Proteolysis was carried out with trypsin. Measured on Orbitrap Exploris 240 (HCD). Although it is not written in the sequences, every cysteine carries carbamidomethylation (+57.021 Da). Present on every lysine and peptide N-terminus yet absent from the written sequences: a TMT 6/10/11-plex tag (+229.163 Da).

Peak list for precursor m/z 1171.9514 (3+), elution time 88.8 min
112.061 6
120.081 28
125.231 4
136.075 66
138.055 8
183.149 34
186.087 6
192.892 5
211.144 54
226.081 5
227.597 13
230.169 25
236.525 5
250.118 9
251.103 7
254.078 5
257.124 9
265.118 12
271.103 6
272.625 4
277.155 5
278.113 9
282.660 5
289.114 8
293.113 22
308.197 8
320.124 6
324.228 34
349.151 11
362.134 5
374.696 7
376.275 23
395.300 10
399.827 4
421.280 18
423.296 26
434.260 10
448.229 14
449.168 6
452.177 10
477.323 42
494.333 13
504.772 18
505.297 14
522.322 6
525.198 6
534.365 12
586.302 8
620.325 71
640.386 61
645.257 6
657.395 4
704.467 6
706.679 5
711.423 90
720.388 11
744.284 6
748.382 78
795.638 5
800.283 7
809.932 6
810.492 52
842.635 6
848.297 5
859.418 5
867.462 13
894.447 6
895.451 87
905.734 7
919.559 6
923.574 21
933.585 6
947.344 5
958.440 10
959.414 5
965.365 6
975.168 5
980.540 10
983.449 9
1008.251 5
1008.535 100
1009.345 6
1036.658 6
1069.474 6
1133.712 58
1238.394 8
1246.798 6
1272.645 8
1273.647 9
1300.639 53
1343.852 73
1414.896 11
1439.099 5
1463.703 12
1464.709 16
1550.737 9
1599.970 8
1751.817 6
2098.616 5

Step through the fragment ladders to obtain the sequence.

Precursor (3+) at m/z 1171.9514: neutral mass 3512.832 Da.

Reading from the C-terminal end, the y series starts at water plus a proton (19.018):
y1 376.275: +357.257 = K(+229.16)
y2 477.323: +101.048 = T
y3 640.386: +163.063 = Y
y4 711.423: +71.037 = A
y5 810.492: +99.069 = V
y6 923.574: +113.082 = L/I
y7 1036.658: +113.084 = L/I
y8 1133.712: +97.054 = P
y9 1246.798: +113.086 = L/I
y10 1343.852: +97.054 = P
y11 1414.896: +71.044 = A
y13 1599.970: +185.074 = tentatively A + N, or G + Q, order unknown
Remaining mass between the last y ion and MH+: 1913.87 = a gap, left open

From the N-terminus, the b series, with one proton (1.007) as its origin:
b2 434.260: +433.253 = tentatively F + G, after taking off the terminal +229.16, order unknown
b3 505.297: +71.037 = A
b4 620.325: +115.028 = D
b5 748.382: +128.057 = Q
b6 895.451: +147.069 = F
b7 1008.535: +113.084 = L/I
b9 1300.639: +292.104 = tentatively E + Y, order unknown
b10 1463.703: +163.064 = Y
b11 1550.737: +87.034 = S
b13 1751.817: +201.080 = tentatively N + S, order unknown

b 1751.817 plus y 1599.970 differs from the neutral mass plus two protons by 163.06 = Y

So far the sequence reads <gap 433.253>ADQFL<gap 292.104>YS<gap 201.080>Y<gap 185.074>APLPLLVAYTK, with masses in place of the unread parts. I and L are not distinguished.

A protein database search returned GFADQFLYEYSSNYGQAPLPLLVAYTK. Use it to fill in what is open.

The gap of 433.253 is (+229.16)-GF, calculated 433.253.
The gap of 292.104 is YE, calculated 292.106.
The gap of 201.080 is SN, calculated 201.075.
The gap of 185.074 is GQ, calculated 185.080.
Whole peptide: calculated 3512.827 Da, measured 3512.832.

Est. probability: 99%
Ion assignments: imm. F = 120.081; imm. Y = 136.075; internal-PL-CO = 183.149; internal-GQ = 186.087; internal-PL = 211.144; tag ion = 230.169; internal-NY-CO = 250.118; internal-YS = 251.103; internal-GQA = 257.124; internal-YT = 265.118; internal-SSN-H2O = 271.103; internal-LY = 277.155; internal-NY = 278.113; internal-SSN = 289.114; internal-YE = 293.113; internal-PLP = 308.197; internal-LPL = 324.228; internal-YGQ = 349.151; y1 = 376.275; internal-PLPL = 421.280; internal-PLLV = 423.296; b2 = 434.260; internal-YSSN = 452.177; y2 = 477.323; internal-PLLVA = 494.333; b3 = 505.297; internal-PLPLL = 534.365; b4 = 620.325; y3 = 640.386; internal-PLLVAY = 657.395; y4 = 711.423; a5 = 720.388; b5 = 748.382; y5 = 810.492; a6 = 867.462; b6 = 895.451; y6 = 923.574; a7 = 980.540; b7 = 1008.535; y7 = 1036.658; y8 = 1133.712; y9 = 1246.798; a9 = 1272.645; a9 M+1 = 1273.647; b9 = 1300.639; y10 = 1343.852; y11 = 1414.896; b10 = 1463.703; b10 M+1 = 1464.709; b11 = 1550.737; y13 = 1599.970; b13 = 1751.817